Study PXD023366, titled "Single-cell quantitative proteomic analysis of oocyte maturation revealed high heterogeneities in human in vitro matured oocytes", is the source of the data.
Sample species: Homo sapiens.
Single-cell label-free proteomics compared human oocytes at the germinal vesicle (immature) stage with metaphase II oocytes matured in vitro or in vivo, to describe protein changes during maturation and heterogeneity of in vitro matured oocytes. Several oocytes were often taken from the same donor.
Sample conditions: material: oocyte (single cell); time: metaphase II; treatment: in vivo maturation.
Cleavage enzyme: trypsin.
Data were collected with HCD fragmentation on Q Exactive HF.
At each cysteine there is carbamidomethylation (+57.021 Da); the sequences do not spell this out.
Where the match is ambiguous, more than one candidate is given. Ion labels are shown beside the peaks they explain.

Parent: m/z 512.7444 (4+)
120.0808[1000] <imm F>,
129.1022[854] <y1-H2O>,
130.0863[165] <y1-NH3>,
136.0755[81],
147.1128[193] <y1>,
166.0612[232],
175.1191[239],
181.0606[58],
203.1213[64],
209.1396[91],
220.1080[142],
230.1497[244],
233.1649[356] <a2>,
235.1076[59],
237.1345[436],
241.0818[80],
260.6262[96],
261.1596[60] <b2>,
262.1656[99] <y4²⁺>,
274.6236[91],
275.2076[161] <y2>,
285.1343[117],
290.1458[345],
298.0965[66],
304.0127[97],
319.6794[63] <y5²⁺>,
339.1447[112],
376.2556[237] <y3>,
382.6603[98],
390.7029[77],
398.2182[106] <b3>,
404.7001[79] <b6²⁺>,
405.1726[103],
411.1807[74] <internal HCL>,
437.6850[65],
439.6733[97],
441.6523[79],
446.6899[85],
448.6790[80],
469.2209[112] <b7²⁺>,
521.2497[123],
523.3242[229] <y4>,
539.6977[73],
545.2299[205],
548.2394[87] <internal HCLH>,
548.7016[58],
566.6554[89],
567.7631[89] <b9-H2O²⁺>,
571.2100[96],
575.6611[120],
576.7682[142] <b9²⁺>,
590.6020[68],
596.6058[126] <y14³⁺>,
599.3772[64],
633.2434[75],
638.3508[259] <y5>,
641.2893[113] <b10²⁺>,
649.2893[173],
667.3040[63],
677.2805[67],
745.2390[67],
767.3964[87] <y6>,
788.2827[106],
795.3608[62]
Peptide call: LFHCLHESQEEDFTKK
Match confidence: 99%
PTMs: only the fixed ones
Theoretical neutral mass: 2046.9469 Da
Precursor error: +0.8 ppm
Bond coverage: 11 of 15
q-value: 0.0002
Protein match: NACHT, LRR and PYD domains-containing protein 13 (NLRP13, Q86W25)
Position in protein: 638-653
Order not shown by the fragments: L1-F2, C4-H6, S8-Q9